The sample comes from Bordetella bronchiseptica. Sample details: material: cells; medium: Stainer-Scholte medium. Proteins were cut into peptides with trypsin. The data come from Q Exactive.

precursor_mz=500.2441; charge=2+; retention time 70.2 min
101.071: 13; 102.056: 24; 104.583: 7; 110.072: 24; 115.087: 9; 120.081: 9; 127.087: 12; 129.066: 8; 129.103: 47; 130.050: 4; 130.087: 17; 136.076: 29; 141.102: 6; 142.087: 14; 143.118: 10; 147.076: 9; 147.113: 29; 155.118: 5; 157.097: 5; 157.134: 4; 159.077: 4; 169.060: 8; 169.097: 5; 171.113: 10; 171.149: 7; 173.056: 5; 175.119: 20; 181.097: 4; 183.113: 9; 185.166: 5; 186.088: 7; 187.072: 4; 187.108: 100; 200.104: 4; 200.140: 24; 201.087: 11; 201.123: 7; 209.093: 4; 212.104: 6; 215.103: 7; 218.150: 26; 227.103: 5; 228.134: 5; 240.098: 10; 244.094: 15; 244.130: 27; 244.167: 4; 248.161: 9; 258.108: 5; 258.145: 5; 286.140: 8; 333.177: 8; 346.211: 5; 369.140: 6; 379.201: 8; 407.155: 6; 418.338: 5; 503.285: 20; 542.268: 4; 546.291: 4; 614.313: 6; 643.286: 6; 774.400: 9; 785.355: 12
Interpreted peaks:
| m/z | ion |
|---|---|
| 147.113 | y1 |
| 218.150 | y2 |
| 333.177 | y3 |
| 503.285 | y5 |
| 169.060 | b2 |
| 240.098 | b3 |
| 369.140 | b4 |
| 129.103 | y1-18 |
| 130.087 | y1-17 |
| 200.140 | y2-18 |
| 201.123 | y2-17 |
| 614.313 | y6-17 |
| 212.104 | a3 |
| 101.071 | Q immonium |
| 102.056 | E immonium |
Candidate: [Gln->pyro-Glu]-QGAEQGLDAK [fairly confident]
Elemental formula: C41H66N12O17
Theoretical neutral mass: 998.4669 Da
Cleavages seen: 7 of 9
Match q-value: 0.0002
Source protein: Leucine-, isoleucine-, valine-, threonine-, and alanine-binding protein (braC, A0ABR4RJI8)
Position in protein: 241-250
Taxon: Bordetella bronchiseptica
Neutral mass: 998.474 Da